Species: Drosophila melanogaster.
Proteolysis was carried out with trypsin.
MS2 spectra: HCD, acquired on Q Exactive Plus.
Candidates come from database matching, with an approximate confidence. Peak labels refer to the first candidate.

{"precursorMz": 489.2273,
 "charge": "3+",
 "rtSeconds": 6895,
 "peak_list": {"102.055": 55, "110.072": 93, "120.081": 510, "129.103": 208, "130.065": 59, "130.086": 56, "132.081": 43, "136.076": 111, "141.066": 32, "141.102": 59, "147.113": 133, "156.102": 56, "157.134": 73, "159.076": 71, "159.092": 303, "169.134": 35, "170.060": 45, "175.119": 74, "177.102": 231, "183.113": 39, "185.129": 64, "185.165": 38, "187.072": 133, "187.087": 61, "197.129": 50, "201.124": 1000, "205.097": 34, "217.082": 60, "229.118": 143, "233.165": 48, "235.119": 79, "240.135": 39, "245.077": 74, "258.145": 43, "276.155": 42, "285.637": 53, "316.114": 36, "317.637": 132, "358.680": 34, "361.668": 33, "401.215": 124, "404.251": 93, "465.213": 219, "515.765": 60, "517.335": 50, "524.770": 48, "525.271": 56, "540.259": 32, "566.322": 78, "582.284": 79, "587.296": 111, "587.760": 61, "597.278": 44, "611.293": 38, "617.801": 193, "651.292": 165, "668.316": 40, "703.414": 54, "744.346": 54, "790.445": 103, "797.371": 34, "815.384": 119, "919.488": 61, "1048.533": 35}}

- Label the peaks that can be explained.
  147.113: y1 +K
465.213: y4 +GNM(ox)
651.292: y5 +W
361.668: y6 2+ +A
205.097: b2 +GF
597.278: b6
744.346: b7 +F
815.384: b8 +A
129.103: y1-H2O
130.086: y1-NH3
401.215: y4-CH4SO
587.296: y5-CH4SO
317.637: y5-NH3 2+
187.087: b2-H2O
797.371: b8-H2O
177.102: a2
540.259: internal-PHGTF
611.293: internal-PHGTFA
110.072: imm(H)
120.081: imm(F)
159.092: imm(W)

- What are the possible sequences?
  GFPHGTFAWGNM(ox)K
Confidence in the match: 99%
Likely co-fragmented peptide: DIADEESWIKEK [z=3] - b2 229.118, y2 276.155, y3 404.251, y4 517.335, y5 703.414, y6 790.445, y7 919.488, y8 1048.533